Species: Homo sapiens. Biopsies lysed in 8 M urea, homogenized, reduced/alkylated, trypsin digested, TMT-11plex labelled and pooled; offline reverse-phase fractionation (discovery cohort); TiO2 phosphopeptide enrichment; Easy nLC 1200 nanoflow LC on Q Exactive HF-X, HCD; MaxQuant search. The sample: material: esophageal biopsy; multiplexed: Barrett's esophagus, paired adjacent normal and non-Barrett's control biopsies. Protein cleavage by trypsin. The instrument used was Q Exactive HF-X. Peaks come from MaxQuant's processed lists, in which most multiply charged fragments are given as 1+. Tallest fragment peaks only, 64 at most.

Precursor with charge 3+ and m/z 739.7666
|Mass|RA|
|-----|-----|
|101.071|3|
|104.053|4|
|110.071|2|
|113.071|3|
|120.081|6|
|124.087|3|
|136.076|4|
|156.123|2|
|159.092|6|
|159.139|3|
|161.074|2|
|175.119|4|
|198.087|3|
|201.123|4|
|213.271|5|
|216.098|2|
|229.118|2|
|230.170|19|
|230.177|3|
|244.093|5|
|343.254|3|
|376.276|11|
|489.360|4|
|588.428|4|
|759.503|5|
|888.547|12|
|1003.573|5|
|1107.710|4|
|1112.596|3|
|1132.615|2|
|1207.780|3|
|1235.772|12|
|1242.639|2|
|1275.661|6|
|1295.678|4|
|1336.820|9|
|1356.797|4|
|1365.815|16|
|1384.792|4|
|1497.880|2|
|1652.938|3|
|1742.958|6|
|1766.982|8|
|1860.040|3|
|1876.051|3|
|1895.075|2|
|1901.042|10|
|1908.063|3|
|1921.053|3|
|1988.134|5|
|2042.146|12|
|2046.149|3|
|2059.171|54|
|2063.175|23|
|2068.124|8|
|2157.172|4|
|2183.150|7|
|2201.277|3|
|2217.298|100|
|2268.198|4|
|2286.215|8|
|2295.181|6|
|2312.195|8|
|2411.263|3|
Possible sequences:
1) (+229.16)-LLK(+229.16)EYQELMNVK(+229.16) with a sodium ion in place of a proton (+21.982 Da); the site is not settled (confidence 40%)
Observed mass: 2216.278 Da
Annotated peaks:
- 376.276: y1
- 1112.596: y7
- 1275.661: y8
- 343.254: b1
- 1384.792: b7
- 1497.880: b8
- 1742.958: b10
- 1356.797: a7
- 2217.298: parent
- 101.071: immonium Q
- 104.053: immonium M
- 136.076: immonium Y
- 230.170: cleaved tag